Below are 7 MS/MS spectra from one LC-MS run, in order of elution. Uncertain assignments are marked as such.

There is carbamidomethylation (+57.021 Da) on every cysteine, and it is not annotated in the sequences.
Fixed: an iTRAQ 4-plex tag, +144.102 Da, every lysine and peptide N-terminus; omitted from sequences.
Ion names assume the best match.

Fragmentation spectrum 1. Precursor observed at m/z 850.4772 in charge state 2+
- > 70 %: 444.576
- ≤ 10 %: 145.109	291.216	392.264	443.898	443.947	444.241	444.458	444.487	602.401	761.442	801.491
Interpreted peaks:
  291.216 y1 +K
  392.264 y2 +T
  602.401 y4 +PL
  761.442 b4
  801.491 parent-H3PO4(2+)
  145.109 whole tag
Potential peptides:
1) TKQDRT(+79.97)PLTK [90%]

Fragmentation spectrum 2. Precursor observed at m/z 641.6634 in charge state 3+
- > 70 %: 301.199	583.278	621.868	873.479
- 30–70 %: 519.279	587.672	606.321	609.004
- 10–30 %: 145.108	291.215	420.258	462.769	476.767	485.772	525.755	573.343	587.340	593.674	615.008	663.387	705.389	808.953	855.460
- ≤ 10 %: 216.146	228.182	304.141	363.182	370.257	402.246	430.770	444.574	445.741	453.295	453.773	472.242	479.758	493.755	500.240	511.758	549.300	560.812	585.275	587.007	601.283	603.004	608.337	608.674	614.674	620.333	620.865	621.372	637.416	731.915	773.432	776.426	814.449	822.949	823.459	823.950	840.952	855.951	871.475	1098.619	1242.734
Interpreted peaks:
  291.215 y1 +K
  420.258 y2 +E
  549.300 y3 +E
  606.321 y4 +G
  705.389 y5 +V
  776.426 y6 +A
  873.479 y7 +P
  573.343 y8(2+) +K
  1242.734 y9 +P
  621.868 y9(2+)
  216.146 b1 +A
  363.182 b2 +M(+15.99)
  500.240 b3 +H
  525.755 b6(2+) +T(+79.97)PK
  402.246 y2-H2O
  663.387 y10-H3PO4(2+)
  731.915 y11-H3PO4(2+)
  583.278 b4-H3PO4
  476.767 b6-H3PO4(2+)
  560.812 b8-H3PO4(2+)
  601.283 b8-NH3(2+)
  472.242 a3
  609.004 parent-H3PO4(3+)
  620.333 parent-CH4SO(3+)
  370.257 internal PK
  637.416 internal PKPAV
  145.108 whole tag
Potential peptides:
1) AM(+15.99)HT(+79.97)PKPAVGEEK [99%]

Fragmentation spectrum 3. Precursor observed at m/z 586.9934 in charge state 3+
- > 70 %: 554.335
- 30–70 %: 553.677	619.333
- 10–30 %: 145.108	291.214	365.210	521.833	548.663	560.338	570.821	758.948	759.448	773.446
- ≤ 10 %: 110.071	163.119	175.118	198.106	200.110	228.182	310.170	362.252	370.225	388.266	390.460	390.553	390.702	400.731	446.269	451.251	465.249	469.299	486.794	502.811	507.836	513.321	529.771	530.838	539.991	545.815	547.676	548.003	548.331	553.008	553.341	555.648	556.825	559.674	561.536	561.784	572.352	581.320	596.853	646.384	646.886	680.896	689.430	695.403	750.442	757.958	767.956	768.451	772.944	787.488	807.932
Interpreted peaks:
  291.214 y1 +K
  362.252 y2 +A
  619.333 y4 +PC
  310.170 y4(2+)
  446.269 y5(2+) +K
  502.811 y6(2+) +L
  596.853 y8(2+) +ST
  646.384 y9(2+) +V
  570.821 b7(2+)
  680.896 y10-H3PO4(2+)
  469.299 b3-H3PO4
  521.833 b7-H3PO4(2+)
  554.335 parent-H3PO4(3+)
  581.320 parent-NH3(3+)
  145.108 whole tag
  646.886 y9(2+) M+1
Potential peptides:
1) RS(+79.97)VSTLKPCAK [80%]
2) RSVS(+79.97)TLKPCAK [15%]
3) RSVST(+79.97)LKPCAK [5%]
Positional isomers that this scan does not fully resolve.

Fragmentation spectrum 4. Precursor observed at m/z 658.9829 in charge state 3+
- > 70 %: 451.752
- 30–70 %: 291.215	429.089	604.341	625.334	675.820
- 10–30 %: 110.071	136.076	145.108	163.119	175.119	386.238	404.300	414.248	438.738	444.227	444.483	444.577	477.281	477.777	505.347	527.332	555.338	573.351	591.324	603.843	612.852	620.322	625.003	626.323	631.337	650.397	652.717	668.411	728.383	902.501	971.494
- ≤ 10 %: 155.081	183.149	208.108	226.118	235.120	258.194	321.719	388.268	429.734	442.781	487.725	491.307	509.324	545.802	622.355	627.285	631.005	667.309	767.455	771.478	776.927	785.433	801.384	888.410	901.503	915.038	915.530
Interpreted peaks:
  291.215 y1 +K
  477.281 y3 +GE
  591.324 y4 +N
  728.383 y5 +H
  888.410 y6 +C
  627.285 y9(2+) +HDL
  675.820 y10(2+) +P
  258.194 b1 +I
  487.725 b7(2+)
  667.309 y10-NH3(2+)
  414.248 b3-H3PO4
  527.332 b4-H3PO4
  438.738 b7-H3PO4(2+)
  626.323 parent-H3PO4(3+)
  110.071 imm. H
  145.108 whole tag
Potential peptides:
1) IS(+79.97)SIPHDLCHNGEK [50%]
2) ISS(+79.97)IPHDLCHNGEK [45%]
Positional isomers that this scan does not fully resolve.

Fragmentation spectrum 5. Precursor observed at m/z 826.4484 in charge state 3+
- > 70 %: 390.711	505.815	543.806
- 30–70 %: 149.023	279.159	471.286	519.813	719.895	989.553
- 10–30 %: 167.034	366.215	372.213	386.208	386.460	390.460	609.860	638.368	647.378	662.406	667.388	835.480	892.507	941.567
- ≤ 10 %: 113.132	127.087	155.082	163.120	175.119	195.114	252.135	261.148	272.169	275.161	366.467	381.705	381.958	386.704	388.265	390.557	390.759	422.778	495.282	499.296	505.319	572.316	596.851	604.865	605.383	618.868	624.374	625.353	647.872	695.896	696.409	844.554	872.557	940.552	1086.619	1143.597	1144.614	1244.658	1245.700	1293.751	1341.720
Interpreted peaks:
  175.119 y1 +R
  499.296 y5
  667.388 y7 +PA
  835.480 y9 +PA
  892.507 y10 +G
  989.553 y11 +P
  495.282 y11(2+)
  1086.619 y12 +P
  543.806 y12(2+)
  1143.597 y13 +G
  572.316 y13(2+)
  1244.658 y14 +T
  1341.720 y15 +P
  719.895 y16(2+) +P
  605.383 b3 +KTS
  662.406 b4 +G
  872.557 b6 +PL
  941.567 b7-H3PO4
  471.286 b7-H3PO4(2+)
  519.813 b8-H3PO4(2+)
  618.868 b10-H3PO4(2+)
  1293.751 b11-H3PO4
  647.378 b11-H3PO4(2+)
  695.896 b12-H3PO4(2+)
  844.554 a6
  127.087 internal GP-CO
  155.082 internal GP
  195.114 internal PP
  252.135 internal GPP
  647.872 b11-H3PO4(2+) M+1
  1144.614 y13 M+1
Potential peptides:
1) KTSGPLS(+79.97)PPTGPPGPAPAGPAVR [90%]

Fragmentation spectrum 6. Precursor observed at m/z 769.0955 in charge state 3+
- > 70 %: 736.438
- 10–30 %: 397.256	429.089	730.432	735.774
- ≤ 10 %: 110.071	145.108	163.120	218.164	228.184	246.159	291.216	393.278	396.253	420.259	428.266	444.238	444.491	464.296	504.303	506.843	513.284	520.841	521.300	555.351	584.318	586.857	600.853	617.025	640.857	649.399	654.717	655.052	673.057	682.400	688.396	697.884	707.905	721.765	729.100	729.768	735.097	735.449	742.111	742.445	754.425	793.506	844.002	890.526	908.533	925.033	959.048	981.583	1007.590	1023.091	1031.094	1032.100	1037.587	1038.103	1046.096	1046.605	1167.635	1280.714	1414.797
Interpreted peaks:
  291.216 y1 +K
  420.259 y2 +E
  521.300 y3 +T
  793.506 y4 +K
  397.256 y4(2+)
  908.533 y5 +D
  1007.590 y6 +V
  504.303 y6(2+)
  1167.635 y7 +C
  584.318 y7(2+)
  1280.714 y8 +L
  640.857 y8(2+)
  697.884 y9(2+) +N
  754.425 y10(2+) +L
  890.526 y11(2+) +K
  246.159 b1 +T
  513.284 b6(2+)
  925.033 y12-H3PO4(2+)
  981.583 y13-H3PO4(2+)
  428.266 b3-H3PO4
  464.296 b6-H3PO4(2+)
  520.841 b7-H3PO4(2+)
  600.853 b8-H3PO4(2+)
  1414.797 b10-H3PO4
  707.905 b10-H3PO4(2+)
  844.002 b11-H3PO4(2+)
  959.048 b13-H3PO4(2+)
  218.164 a1
  736.438 parent-H3PO4(3+)
  145.108 whole tag
Potential peptides:
1) TLS(+79.97)KLNLCVDKTEK [99%]

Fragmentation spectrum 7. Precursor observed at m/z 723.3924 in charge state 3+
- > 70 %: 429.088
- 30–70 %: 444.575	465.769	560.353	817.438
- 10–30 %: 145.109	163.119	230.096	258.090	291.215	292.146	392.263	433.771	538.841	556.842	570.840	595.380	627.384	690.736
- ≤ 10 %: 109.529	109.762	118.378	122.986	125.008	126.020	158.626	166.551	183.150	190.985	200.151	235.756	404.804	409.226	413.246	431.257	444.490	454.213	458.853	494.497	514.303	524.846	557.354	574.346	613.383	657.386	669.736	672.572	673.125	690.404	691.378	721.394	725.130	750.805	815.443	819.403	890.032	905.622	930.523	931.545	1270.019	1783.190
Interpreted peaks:
  291.215 y1 +K
  392.263 y2 +T
  560.353 y4 +PA
  817.438 y6 +PC
  409.226 y6(2+)
  930.523 y7 +L
  465.769 y7(2+)
  570.840 y9(2+) +PL
  292.146 b1 +M(+15.99)
  431.257 b5(2+)
  890.032 y14-H3PO4(2+)
  514.303 b7-H3PO4(2+)
  627.384 b9-H3PO4(2+)
  690.736 parent-H3PO4(3+)
  230.096 internal PC-CO
  258.090 internal PC
  145.109 whole tag
Potential peptides:
1) M(+15.99)PSLKS(+79.97)PLLPCPATK [95%]

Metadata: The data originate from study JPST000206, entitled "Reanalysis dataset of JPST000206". The sample is from Homo sapiens. Experimental condition: strain: HCT116; material: cells; extract: IMAC phosphopeptide enrichment; itraq mix: metastatic clone (116, 117) and non-metastatic parent clone (114, 115). The proteins had been digested by trypsin. Acquisition was done on LTQ Orbitrap Velos.